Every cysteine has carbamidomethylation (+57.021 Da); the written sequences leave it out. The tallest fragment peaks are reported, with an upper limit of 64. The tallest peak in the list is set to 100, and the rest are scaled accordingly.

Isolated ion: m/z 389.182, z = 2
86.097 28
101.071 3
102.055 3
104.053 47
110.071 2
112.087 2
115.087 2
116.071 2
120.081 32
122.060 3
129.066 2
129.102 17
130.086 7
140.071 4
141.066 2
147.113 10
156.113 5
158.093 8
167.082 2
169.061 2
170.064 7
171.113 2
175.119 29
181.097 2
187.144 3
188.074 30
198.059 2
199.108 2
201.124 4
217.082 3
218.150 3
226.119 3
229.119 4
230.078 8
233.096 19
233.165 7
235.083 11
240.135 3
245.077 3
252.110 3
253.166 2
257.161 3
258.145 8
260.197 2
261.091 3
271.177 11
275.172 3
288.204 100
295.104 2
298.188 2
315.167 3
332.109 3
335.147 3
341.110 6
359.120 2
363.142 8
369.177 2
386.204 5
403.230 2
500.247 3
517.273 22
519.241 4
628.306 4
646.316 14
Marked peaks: y1 +R at 175.119 | y2 +L at 288.204 | y3 +D at 403.230 | y5 +GG at 517.273 | y6 +E at 646.316 | b2 +ME at 261.091 | y1-NH3 at 158.093 | y2-NH3 at 271.177 | y3-NH3 at 386.204 | y5-NH3 at 500.247 | y6-H2O at 628.306 | a2 at 233.096 | int. DL-CO at 201.124 | int. DL at 229.119 | int. GGD at 230.078 | int. EGGD at 359.120 | imm(L/I) at 86.097 | imm(E) at 102.055 | imm(M) at 104.053 | imm(R-NH3) at 112.087
Proposed peptides:
1. MEGGDLR	99%
Monoisotopic mass: 776.3487 Da; Bond coverage: 5 of 6; Source protein: Isoleucine--tRNA ligase (ileS, Q8RH47); Position in protein: 423-429; Species: Fusobacterium nucleatum

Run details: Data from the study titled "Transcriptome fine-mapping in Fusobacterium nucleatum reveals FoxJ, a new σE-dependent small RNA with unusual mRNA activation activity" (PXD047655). The sample was obtained from Fusobacterium nucleatum subsp. nucleatum ATCC 23726. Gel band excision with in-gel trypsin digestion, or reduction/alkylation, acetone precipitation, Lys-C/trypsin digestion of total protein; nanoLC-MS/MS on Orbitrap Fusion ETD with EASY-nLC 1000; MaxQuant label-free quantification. Sample details: strain: ATCC 23726; material: cells; genome: NZ_CP028109.1. The proteins underwent trypsin digestion. Note that the data were acquired on Orbitrap Fusion with HCD fragmentation.